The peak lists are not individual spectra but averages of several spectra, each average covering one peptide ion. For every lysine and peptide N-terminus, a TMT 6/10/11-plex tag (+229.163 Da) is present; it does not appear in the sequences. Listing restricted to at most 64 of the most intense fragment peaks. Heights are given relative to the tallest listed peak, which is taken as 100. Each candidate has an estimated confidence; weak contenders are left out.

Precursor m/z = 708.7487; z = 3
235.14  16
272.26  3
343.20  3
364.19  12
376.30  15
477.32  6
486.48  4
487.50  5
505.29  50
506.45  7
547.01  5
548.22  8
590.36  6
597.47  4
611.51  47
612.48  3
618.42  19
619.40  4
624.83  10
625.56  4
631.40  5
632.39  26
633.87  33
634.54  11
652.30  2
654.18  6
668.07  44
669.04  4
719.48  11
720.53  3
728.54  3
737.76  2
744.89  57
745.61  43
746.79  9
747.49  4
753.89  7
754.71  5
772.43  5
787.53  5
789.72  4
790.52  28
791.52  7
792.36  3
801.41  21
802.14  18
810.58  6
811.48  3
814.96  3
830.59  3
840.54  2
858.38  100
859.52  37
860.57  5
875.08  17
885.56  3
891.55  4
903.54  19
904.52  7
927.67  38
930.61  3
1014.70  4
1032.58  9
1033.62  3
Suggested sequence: SISDLIPHEIATIEK
Conf.: 0.99
Formula: C90[13C]8H164N20[15N]2O29
Monoisotopic mass: 2123.2244 Da
Intensity explained: 69%
Bond coverage: 9 of 14
Explained peaks: 376.30 = y1+; 505.29 = y2+; 506.45 = y2+ 13C; 547.01 = b8++; 611.51 = b9++; 618.42 = y3+; 619.40 = y3+ 13C; 624.83 = y9-H2O++; 632.39 = b4+; 633.87 = y9++; 668.07 = b10++; 719.48 = y4+; 720.53 = y4+ 13C; 744.89 = b12-H2O++; 753.89 = b12++; 790.52 = y5+; 791.52 = y5+ 13C; 801.41 = b13-H2O++; 810.58 = b13++; 840.54 = b6-H2O+; 858.38 = b6+; 859.52 = b6+ 13C; 875.08 = b14++; 885.56 = y6-H2O+; 903.54 = y6+; 1032.58 = y7+; 1033.62 = y7+ 13C

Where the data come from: Source species: Zea mays. Fragmentation was done with CID. Low-resolution MS/MS; allow 0.5 m/z on fragment masses.